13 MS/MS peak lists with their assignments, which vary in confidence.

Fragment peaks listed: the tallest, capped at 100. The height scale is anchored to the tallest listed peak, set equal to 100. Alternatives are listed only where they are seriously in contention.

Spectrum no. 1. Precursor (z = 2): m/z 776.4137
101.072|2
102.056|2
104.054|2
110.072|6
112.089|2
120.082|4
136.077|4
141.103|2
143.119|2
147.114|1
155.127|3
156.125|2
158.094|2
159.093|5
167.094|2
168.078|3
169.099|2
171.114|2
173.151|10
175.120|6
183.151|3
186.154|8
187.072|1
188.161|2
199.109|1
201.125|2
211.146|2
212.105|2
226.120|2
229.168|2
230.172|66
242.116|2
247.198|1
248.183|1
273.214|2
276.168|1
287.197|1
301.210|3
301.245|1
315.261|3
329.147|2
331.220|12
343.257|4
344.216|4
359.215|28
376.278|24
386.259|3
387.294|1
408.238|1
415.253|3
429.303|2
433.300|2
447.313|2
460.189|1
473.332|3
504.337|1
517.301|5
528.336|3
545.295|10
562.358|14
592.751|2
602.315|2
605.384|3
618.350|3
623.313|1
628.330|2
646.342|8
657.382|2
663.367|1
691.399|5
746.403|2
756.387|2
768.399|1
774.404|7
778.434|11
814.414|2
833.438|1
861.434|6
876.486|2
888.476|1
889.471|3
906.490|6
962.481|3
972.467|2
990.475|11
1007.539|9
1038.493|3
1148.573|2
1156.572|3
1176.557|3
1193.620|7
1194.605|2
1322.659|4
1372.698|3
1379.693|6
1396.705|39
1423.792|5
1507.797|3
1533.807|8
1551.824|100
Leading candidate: [TMT6plex]-EWTQSEWK[TMT6plex] - confident
Theoretical neutral mass: 1550.8135 Da; Observed mass: 1550.813 Da; Residues the ladder does not order: none
Assignments:
376.278: y1
562.358: y2
691.399: y3
778.434: y4
906.490: y5
1007.539: y6
1193.620: y7
359.215: b1
545.295: b2
646.342: b3
774.404: b4
861.434: b5
990.475: b6
1176.557: b7
888.476: y5-H2O
889.471: y5-NH3
628.330: b3-H2O
756.387: b4-H2O
972.467: b6-H2O
331.220: a1
517.301: a2
618.350: a3
746.403: a4
833.438: a5
962.481: a6
1551.824: p
101.072: imm(Q)
102.056: imm(E)
159.093: imm(W)
230.172: cleaved tag

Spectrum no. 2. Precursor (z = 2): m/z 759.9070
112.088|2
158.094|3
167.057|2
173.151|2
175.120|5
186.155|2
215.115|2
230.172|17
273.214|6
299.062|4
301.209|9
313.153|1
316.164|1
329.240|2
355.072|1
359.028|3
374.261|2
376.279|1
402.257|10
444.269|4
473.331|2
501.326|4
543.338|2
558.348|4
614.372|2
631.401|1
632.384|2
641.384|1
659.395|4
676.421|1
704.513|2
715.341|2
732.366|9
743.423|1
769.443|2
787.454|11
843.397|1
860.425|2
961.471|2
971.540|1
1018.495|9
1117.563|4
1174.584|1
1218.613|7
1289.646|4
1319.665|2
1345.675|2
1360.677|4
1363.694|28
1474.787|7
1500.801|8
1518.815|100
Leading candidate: [TMT6plex]-ATVGTQPSAGSTGR - confident
Theoretical neutral mass: 1517.8001 Da; Observed mass: 1517.799 Da; Residues the ladder does not order: P7-S8, A9-G13
Assignments:
175.120: y1
732.366: y8
860.425: y9
961.471: y10
1018.495: y11
1117.563: y12
1218.613: y13
301.209: b1
402.257: b2
501.326: b3
558.348: b4
659.395: b5
787.454: b6
971.540: b8
158.094: y1-NH3
215.115: y2-NH3
316.164: y3-NH3
715.341: y8-NH3
843.397: y9-NH3
641.384: b5-H2O
769.443: b6-H2O
273.214: a1
374.261: a2
473.331: a3
631.401: a5
1518.815: p
313.153: internal-QPS
112.088: imm(R-NH3)
230.172: cleaved tag

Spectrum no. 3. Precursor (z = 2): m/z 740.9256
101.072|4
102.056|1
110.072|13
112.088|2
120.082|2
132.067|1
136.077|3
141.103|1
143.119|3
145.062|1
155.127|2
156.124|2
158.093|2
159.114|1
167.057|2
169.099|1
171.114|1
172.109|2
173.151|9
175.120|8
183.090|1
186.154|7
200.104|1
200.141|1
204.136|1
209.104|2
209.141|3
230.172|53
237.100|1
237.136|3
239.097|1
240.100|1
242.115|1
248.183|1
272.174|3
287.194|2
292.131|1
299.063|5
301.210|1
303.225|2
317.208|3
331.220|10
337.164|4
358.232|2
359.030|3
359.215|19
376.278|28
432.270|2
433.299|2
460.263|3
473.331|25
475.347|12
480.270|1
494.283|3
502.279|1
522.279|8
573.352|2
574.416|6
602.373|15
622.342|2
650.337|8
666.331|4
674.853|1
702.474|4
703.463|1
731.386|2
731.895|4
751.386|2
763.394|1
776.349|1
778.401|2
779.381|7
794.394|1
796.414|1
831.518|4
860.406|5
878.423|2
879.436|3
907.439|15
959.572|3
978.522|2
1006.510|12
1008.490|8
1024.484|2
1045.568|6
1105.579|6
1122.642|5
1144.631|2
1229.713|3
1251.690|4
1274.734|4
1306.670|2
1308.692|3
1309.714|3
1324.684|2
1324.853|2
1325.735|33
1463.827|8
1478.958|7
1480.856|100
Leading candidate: [TMT6plex]-EYQQ[Deamidated]QVVK[TMT6plex] - leaning; alternatively [TMT6plex]-EYQQQ[Deamidated]VVK[TMT6plex] - doubtful
Same sequence; the site is what is uncertain.
Observed mass: 1479.837 Da
Assignments for the leading candidate:
376.278: y1
475.347: y2
574.416: y3
702.474: y4
831.518: y5
959.572: y6
1122.642: y7
359.215: b1
522.279: b2
650.337: b3
779.381: b4
907.439: b5
1006.510: b6
1105.579: b7
331.220: a1
494.283: a2
622.342: a3
751.386: a4
978.522: a6
1480.856: p
101.072: imm(Q)
102.056: imm(E)
136.077: imm(Y)
230.172: cleaved tag

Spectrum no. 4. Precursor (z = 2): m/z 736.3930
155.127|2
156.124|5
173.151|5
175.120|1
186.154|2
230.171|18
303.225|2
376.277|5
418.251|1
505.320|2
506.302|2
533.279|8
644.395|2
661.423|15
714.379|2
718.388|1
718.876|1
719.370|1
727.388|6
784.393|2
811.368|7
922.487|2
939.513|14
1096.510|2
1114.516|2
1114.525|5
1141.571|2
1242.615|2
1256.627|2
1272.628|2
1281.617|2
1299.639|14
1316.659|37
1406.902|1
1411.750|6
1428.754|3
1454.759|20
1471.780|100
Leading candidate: [TMT6plex]-TSDYDREK[TMT6plex] - confident
Theoretical neutral mass: 1470.7720 Da; Observed mass: 1470.771 Da; Residues the ladder does not order: Y4-D5
Assignments:
376.277: y1
505.320: y2
661.423: y3
939.513: y5
1141.571: y7
418.251: b2
533.279: b3
811.368: b5
1096.510: b7
644.395: y3-NH3
922.487: y5-NH3
303.225: a1
727.388: p-H2O²⁺
1471.780: p
230.171: cleaved tag

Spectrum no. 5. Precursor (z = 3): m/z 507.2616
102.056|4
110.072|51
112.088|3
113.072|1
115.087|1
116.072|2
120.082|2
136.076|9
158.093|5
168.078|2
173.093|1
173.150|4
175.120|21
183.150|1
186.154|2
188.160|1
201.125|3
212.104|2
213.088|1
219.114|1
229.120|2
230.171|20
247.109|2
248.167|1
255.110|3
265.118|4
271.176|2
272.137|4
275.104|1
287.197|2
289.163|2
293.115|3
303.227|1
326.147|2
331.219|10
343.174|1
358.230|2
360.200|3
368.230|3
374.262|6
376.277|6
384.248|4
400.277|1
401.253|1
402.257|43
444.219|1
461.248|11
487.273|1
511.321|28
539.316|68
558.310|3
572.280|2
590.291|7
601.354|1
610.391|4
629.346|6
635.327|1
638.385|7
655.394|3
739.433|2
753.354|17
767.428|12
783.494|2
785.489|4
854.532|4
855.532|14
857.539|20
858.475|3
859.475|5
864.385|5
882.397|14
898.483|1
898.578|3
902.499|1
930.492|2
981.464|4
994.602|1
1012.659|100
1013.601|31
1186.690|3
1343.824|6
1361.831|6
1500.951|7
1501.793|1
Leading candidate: [TMT6plex]-TAHVEYETANR - confident
Theoretical neutral mass: 1518.7630 Da; Observed mass: 1518.763 Da; Residues the ladder does not order: none
Assignments:
175.120: y1
289.163: y2
360.200: y3
461.248: y4
590.291: y5
753.354: y6
882.397: y7
981.464: y8
331.219: b1
402.257: b2
539.316: b3
638.385: b4
767.428: b5
930.492: b6
158.093: y1-NH3
272.137: y2-NH3
343.174: y3-NH3
444.219: y4-NH3
572.280: y5-H2O
864.385: y7-H2O
384.248: b2-H2O
303.227: a1
374.262: a2
511.321: a3
610.391: a4
739.433: a5
902.499: a6
173.093: internal-TA
201.125: internal-VE-CO
229.120: internal-VE
265.118: internal-EY-CO
275.104: internal-EY-H2O
293.115: internal-EY
102.056: imm(E)
110.072: imm(H)
112.088: imm(R-NH3)
136.076: imm(Y)
230.171: cleaved tag

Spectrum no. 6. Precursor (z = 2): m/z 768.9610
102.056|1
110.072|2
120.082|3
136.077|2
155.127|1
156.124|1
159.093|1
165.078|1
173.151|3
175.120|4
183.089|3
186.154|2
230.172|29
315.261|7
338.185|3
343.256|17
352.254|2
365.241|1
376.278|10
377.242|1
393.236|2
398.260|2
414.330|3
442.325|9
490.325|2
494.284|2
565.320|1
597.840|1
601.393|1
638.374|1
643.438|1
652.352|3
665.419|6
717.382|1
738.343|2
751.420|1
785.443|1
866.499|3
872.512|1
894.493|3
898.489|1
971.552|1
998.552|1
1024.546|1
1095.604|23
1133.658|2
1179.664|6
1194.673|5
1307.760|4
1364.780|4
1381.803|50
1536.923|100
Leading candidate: [TMT6plex]-LVPGFEAPVK[TMT6plex] with a sodium ion in place of a proton (+21.982 Da) (unlocalised) - fairly confident
Observed mass: 1535.907 Da
Assignments:
376.278: y1
643.438: y4
998.552: y7
1095.604: y8
1194.673: y9
597.840: y9²⁺
343.256: b1
442.325: b2
894.493: b6
315.261: a1
414.330: a2
866.499: a6
1536.923: p
120.082: imm(F)
230.172: cleaved tag

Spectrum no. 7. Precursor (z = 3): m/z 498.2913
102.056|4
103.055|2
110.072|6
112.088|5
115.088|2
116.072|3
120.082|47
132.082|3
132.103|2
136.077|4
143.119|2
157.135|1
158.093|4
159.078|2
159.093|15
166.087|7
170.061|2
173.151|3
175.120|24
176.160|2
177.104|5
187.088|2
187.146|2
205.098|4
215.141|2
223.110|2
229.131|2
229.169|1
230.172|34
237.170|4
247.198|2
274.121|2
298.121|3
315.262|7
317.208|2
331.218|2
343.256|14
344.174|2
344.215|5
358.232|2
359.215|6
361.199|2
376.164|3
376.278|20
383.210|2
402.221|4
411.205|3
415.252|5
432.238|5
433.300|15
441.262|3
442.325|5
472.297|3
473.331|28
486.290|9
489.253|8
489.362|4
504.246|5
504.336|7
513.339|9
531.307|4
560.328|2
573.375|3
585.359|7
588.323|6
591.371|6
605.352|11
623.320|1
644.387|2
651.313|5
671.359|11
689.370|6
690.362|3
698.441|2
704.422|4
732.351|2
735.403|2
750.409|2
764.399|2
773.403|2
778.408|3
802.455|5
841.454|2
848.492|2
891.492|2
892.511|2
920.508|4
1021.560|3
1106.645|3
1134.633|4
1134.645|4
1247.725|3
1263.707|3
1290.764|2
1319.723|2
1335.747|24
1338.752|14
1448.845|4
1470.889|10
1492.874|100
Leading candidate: [TMT6plex]-NAAVLAETLIAR, carrying a sodium ion in place of a proton (+21.982 Da) at an undetermined site - tentative
Observed mass: 1491.852 Da
Assignments:
175.120: y1
573.375: y5
344.215: b1
415.252: b2
486.290: b3
585.359: b4
698.441: b5
920.508: b7
1021.560: b8
1134.633: b9
1247.725: b10
158.093: y1-NH3
229.131: y2-NH3
778.408: y7-NH3
891.492: y8-NH3
531.307: y10-NH3²⁺
892.511: a7
1106.645: a9
1492.874: p
112.088: imm(R-NH3)
230.172: cleaved tag

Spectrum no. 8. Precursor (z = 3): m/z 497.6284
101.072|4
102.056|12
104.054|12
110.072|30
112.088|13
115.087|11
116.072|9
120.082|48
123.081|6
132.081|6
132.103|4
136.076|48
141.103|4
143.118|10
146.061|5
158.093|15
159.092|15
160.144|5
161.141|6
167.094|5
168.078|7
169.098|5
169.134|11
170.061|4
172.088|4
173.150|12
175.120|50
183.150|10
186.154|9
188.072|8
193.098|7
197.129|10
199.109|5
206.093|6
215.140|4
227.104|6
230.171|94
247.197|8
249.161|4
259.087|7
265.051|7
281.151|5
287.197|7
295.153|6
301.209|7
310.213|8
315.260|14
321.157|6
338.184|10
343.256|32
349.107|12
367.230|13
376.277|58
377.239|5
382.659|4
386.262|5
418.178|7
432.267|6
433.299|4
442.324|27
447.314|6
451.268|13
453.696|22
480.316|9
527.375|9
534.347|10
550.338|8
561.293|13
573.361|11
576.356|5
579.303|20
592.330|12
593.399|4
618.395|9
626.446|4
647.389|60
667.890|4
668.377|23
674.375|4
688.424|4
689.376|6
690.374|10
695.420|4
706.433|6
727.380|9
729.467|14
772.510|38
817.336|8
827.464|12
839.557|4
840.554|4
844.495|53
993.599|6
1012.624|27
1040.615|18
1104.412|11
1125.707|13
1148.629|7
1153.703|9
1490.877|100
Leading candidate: [TMT6plex]-IVMRDPVLYR - confident
Theoretical neutral mass: 1489.8642 Da; Observed mass: 1489.863 Da; Residues the ladder does not order: none
Assignments:
175.120: y1
338.184: y2
451.268: y3
550.338: y4
647.389: y5
1148.629: y9
343.256: b1
442.324: b2
573.361: b3
729.467: b4
844.495: b5
1040.615: b7
1153.703: b8
158.093: y1-NH3
321.157: y2-NH3
827.464: b5-NH3
315.260: a1
1012.624: a7
1125.707: a8
1490.877: p
310.213: internal-PVL
104.054: imm(M)
112.088: imm(R-NH3)
136.076: imm(Y)
230.171: cleaved tag

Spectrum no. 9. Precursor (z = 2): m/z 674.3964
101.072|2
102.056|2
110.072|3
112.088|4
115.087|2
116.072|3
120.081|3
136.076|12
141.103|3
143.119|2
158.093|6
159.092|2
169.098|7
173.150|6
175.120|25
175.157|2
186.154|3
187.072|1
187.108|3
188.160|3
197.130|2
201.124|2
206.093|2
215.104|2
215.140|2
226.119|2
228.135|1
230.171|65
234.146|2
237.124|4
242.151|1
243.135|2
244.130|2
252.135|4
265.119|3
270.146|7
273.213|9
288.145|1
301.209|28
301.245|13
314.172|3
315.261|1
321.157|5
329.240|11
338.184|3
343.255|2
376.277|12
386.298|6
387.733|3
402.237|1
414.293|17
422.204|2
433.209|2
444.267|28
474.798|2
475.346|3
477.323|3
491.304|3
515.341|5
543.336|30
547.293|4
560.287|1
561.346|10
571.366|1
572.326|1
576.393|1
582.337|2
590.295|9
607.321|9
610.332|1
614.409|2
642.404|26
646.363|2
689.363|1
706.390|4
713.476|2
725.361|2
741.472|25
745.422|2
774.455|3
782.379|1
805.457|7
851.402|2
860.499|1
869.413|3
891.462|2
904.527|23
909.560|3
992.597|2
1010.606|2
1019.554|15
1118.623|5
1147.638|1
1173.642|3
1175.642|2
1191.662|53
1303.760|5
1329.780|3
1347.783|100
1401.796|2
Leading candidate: [TMT6plex]-VDVVVPATYR - confident
Theoretical neutral mass: 1346.7761 Da; Observed mass: 1346.778 Da; Residues the ladder does not order: P6-A7
Assignments:
175.120: y1
338.184: y2
607.321: y5
706.390: y6
805.457: y7
904.527: y8
1019.554: y9
329.240: b1
444.267: b2
543.336: b3
642.404: b4
741.472: b5
909.560: b7
1010.606: b8
158.093: y1-NH3
321.157: y2-NH3
422.204: y3-NH3
590.295: y5-NH3
689.363: y6-NH3
992.597: b8-H2O
301.245: a1
515.341: a3
614.409: a4
713.476: a5
1347.783: p
252.135: internal-PAT-H2O
270.146: internal-PAT
314.172: internal-DVV
433.209: internal-PATY
112.088: imm(R-NH3)
136.076: imm(Y)
230.171: cleaved tag

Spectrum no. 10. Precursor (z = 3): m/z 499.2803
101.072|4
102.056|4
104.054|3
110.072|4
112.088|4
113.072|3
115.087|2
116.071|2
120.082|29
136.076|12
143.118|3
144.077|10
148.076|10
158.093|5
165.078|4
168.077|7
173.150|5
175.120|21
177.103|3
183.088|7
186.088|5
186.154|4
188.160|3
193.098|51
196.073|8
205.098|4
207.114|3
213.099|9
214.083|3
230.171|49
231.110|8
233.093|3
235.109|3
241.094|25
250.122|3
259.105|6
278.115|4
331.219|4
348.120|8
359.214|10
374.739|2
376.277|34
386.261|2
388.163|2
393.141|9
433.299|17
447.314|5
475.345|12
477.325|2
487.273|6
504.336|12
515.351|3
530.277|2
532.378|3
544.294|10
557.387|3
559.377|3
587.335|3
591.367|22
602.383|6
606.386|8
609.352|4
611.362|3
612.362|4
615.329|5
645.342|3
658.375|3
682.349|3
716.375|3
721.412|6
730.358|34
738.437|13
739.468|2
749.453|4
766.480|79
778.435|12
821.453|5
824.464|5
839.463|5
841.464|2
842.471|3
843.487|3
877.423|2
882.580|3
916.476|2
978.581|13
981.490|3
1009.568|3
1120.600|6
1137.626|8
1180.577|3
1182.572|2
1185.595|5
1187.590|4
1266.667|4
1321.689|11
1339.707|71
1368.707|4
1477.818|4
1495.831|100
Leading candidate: [TMT6plex]-EQGADFSK[TMT6plex]R - confident
Theoretical neutral mass: 1494.8196 Da; Observed mass: 1494.819 Da; Residues the ladder does not order: none
Assignments:
175.120: y1
532.378: y2
766.480: y4
1009.568: y7
1137.626: y8
359.214: b1
487.273: b2
544.294: b3
615.329: b4
730.358: b5
877.423: b6
158.093: y1-NH3
515.351: y2-NH3
602.383: y3-NH3
749.453: y4-NH3
374.739: y4-H2O²⁺
1120.600: y8-NH3
331.219: a1
587.335: a4
1495.831: p
101.072: imm(Q)
102.056: imm(E)
112.088: imm(R-NH3)
120.082: imm(F)
230.171: cleaved tag

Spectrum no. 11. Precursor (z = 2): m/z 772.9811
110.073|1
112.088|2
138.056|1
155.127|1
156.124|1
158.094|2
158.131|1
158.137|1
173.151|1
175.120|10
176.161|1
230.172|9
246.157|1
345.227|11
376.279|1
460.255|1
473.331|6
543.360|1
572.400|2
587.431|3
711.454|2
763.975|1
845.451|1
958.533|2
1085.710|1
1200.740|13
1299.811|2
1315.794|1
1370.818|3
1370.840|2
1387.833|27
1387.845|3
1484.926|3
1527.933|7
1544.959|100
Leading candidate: K[TMT6plex]LK[TMT6plex]QEDVAR - tentative; alternatively [TMT6plex]-KLK[TMT6plex]QEDVAR - doubtful
Same sequence; the site is what is uncertain.
Observed mass: 1543.948 Da
Assignments for the leading candidate:
175.120: y1
246.157: y2
345.227: y3
460.255: y4
1085.710: b5
543.360: b5²⁺
1200.740: b6
1299.811: b7
1370.840: b8
158.094: y1-NH3
763.975: p-H2O²⁺
1544.959: p
112.088: imm(R-NH3)
230.172: cleaved tag

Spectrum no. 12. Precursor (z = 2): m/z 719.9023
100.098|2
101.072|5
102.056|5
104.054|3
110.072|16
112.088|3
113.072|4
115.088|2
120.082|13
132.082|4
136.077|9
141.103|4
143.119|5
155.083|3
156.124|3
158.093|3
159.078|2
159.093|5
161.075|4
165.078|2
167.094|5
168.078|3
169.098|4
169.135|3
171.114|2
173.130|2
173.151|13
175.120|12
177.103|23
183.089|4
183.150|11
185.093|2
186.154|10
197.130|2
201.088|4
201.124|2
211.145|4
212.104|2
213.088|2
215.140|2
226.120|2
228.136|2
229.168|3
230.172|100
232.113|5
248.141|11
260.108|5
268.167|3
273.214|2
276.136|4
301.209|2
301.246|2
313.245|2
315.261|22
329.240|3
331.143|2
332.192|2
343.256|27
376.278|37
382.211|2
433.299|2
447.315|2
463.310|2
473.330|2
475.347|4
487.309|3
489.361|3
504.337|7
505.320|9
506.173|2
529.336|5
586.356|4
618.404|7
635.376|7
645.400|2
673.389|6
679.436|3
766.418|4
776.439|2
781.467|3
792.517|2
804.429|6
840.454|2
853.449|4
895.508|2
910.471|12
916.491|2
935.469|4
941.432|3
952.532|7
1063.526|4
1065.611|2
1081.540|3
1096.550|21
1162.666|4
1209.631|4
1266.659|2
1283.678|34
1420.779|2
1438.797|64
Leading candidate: [TMT6plex]-IWGSMMQK[TMT6plex] - confident
Theoretical neutral mass: 1437.7878 Da; Observed mass: 1437.790 Da; Residues the ladder does not order: none
Assignments:
376.278: y1
504.337: y2
635.376: y3
766.418: y4
853.449: y5
910.471: y6
1096.550: y7
343.256: b1
529.336: b2
586.356: b3
673.389: b4
804.429: b5
935.469: b6
1063.526: b7
487.309: y2-NH3
315.261: a1
776.439: a5
1438.797: p
331.143: internal-WGS
101.072: imm(Q)
104.054: imm(M)
159.093: imm(W)
230.172: cleaved tag

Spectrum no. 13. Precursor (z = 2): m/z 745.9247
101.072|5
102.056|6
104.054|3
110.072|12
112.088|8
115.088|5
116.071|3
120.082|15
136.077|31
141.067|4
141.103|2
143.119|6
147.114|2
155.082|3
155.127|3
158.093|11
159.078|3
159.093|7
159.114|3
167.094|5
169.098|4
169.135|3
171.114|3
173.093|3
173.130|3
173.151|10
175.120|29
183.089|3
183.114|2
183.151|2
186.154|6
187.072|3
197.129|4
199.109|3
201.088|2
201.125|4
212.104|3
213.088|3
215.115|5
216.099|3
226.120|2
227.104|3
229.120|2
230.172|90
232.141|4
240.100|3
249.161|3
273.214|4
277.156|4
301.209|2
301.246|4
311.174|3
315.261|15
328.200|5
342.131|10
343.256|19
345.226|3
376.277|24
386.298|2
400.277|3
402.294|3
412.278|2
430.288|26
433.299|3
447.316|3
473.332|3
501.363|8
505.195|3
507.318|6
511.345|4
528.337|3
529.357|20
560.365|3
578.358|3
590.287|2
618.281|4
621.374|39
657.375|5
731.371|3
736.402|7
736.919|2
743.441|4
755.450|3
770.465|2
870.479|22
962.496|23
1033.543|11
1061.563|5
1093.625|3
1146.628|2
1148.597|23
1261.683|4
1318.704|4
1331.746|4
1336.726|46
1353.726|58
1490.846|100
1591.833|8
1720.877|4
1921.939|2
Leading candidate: [TMT6plex]-ISVPEDYLLGR - confident
Theoretical neutral mass: 1489.8343 Da; Observed mass: 1489.835 Da; Residues the ladder does not order: P4-E5
Assignments:
175.120: y1
232.141: y2
345.226: y3
621.374: y5
736.402: y6
962.496: y8
1061.563: y9
1148.597: y10
343.256: b1
430.288: b2
529.357: b3
755.450: b5
870.479: b6
1033.543: b7
1146.628: b8
158.093: y1-NH3
215.115: y2-NH3
328.200: y3-NH3
412.278: b2-H2O
511.345: b3-H2O
315.261: a1
402.294: a2
501.363: a3
736.919: p-H2O²⁺
1490.846: p
342.131: internal-PED
505.195: internal-PEDY
618.281: internal-PEDYL
102.056: imm(E)
112.088: imm(R-NH3)
136.077: imm(Y)
230.172: cleaved tag

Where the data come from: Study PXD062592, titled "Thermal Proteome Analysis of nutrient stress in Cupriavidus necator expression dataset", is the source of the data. Biological source: Cupriavidus necator H16. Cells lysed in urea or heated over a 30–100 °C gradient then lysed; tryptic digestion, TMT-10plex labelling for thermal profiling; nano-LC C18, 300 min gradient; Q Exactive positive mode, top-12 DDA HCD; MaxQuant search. The digest was prepared with trypsin. The measurements were made on Q Exactive. Processing: isotope clusters collapsed and converted to charge 1; other peaks left as measured.